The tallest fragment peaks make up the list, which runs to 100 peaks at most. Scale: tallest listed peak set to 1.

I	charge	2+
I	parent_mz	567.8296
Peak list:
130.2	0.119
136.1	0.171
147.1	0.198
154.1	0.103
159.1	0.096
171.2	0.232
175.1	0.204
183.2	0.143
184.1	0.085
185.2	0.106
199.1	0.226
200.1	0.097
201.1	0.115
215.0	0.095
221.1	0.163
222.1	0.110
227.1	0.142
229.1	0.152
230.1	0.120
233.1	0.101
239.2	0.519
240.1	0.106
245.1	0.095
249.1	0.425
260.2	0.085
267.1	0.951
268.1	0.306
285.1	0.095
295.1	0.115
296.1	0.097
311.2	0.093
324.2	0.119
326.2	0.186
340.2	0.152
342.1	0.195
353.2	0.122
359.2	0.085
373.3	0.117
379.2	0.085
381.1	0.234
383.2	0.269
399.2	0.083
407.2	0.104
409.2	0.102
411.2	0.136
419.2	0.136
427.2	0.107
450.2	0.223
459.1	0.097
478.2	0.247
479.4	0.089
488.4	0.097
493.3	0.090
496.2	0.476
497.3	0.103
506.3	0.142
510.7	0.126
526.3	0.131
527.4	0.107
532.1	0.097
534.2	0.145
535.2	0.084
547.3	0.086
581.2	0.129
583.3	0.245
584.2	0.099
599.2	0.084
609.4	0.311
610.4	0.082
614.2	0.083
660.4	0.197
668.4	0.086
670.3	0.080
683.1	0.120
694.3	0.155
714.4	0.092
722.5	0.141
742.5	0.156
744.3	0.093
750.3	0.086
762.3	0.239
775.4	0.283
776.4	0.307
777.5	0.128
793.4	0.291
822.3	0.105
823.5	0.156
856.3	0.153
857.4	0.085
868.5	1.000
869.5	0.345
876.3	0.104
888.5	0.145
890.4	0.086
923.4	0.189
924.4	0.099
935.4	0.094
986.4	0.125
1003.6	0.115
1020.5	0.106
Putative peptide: HEPGILDLLK [confident, 99%]
Error: +0.2 ppm
Explained intensity: 26%
Measured neutral mass: 1133.645 Da
Identified fragments: 147.1 -> y1, 239.2 -> a2, 249.1 -> b2-H2O, 260.2 -> y2, 267.1 -> b2, 373.3 -> y3, 488.4 -> y4, 534.2 -> b5, 714.4 -> y6, 744.3 -> b7-H2O, 762.3 -> b7, 868.5 -> y8, 869.5 -> y8 M+1

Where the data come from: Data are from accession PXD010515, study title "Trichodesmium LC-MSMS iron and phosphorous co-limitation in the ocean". Species: Trichodesmium erythraeum IMS101. Conditions of this sample: strain: IMS101. The sample was digested using trypsin. Measured on Orbitrap Fusion. Fragment tolerance: 0.5 m/z.